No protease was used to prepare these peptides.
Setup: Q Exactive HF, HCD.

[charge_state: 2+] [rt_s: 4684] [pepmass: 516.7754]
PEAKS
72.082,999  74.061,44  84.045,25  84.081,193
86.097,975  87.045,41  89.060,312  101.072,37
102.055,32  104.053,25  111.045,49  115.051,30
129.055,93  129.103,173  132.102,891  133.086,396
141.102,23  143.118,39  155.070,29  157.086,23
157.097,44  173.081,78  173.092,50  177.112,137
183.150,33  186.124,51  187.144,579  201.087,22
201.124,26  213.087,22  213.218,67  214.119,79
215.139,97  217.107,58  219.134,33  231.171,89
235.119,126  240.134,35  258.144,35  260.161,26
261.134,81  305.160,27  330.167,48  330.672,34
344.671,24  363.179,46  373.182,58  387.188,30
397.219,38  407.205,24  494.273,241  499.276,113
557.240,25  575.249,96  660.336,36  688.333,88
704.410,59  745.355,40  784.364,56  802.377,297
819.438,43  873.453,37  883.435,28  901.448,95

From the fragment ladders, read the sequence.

The neutral mass of the precursor (m/z 516.7754, 2+) is 1031.536 Da.

b series read N-terminus first; origin at a proton (1.007):
b2 258.144: +257.137 = possibly E + K, or R + T
b3 387.188: +129.044 = E
b5 575.249: +188.061 = possibly G + M, or S + T
b6 688.333: +113.084 = L/I
b7 745.355: +57.022 = G
b8 802.377: +57.022 = G
b9 901.448: +99.071 = V
MH+ less water exceeds the last b ion by 113.08, corresponding to L/I

Reading, N- to C-terminus: [257.137 Da]E[188.061 Da]LGGVL (unresolved stretches are given as masses). Read L as L or I.

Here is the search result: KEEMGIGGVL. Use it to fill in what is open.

257.137 = KE (calculated 257.138)
188.061 = MG (calculated 188.062)
Whole peptide: calculated 1031.532 Da, measured 1031.536.

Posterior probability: 0.99
Peaks accounted for: 72.082: immonium V, 84.045: immonium E-H2O, 84.081: immonium K-NH3, 86.097: immonium L/I, 102.055: immonium E, 104.053: immonium M, 115.051: internal GG, 129.103: internal GV-CO, 132.102: y1, 157.097: internal GV, 214.119: internal GGV, 231.171: y2, 240.134: b2-H2O, 258.144: b2, 344.671: b6++, 373.182: b7++, 387.188: b3, 557.240: b5-H2O, 575.249: b5, 660.336: a6, 688.333: b6, 745.355: b7, 784.364: b8-H2O, 802.377: b8, 873.453: a9, 883.435: b9-H2O, 901.448: b9
Probably mixed in: TIDPIPHQL, charge 2, m/z 517.29; its peaks: 215.139: b2, 260.161: y2, 330.167: b3, 397.219: y3, 494.273: y4, 704.410: y6, 819.438: y7